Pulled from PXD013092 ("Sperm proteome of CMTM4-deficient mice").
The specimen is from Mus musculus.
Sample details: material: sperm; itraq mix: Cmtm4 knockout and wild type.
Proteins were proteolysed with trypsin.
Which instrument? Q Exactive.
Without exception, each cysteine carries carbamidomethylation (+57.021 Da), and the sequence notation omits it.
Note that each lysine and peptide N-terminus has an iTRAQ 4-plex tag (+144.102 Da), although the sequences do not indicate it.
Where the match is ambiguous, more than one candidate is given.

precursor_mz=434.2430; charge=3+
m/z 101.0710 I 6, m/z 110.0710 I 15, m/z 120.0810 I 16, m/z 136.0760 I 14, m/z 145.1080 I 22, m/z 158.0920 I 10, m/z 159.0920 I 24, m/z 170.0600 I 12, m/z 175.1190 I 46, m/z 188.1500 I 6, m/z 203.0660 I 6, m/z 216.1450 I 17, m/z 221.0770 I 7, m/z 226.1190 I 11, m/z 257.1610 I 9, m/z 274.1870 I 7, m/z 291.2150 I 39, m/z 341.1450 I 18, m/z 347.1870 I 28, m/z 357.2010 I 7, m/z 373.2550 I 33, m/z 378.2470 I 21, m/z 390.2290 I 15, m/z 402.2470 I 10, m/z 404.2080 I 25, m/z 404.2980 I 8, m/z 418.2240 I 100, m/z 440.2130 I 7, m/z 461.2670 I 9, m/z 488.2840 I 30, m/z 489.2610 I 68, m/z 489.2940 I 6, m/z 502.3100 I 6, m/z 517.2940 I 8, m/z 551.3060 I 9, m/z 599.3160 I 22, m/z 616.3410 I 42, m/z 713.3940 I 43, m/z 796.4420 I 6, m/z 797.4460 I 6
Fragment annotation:
175.1190: y1 +R
274.1870: y2 +V
373.2550: y3 +V
488.2840: y4 +D
616.3410: y5 +Q
713.3940: y6 +P
357.2010: y6²⁺
216.1450: b1 +A
347.1870: b2 +M
418.2240: b3 +A
489.2610: b4 +A
158.0920: y1-NH3
257.1610: y2-NH3
599.3160: y5-NH3
188.1500: a1
390.2290: a3
461.2670: a4
226.1190: internal PQ
341.1450: internal PQD
440.2130: internal VPQD
101.0710: immonium Q
145.1080: tag ion
Peptide: AMAAVPQDVVR (almost certain)
PTMs: only the fixed ones; Molecular formula: C53[13C]3H97N16[15N]O16S; Error: -1.5 ppm; Matched intensity: 70%; Bonds covered: 10 of 10; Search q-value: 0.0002; From protein: BOS complex subunit NCLN (Ncln, Q8VCM8); Residues: 115-125; Organism: Mus musculus; Stretches of unproven order: none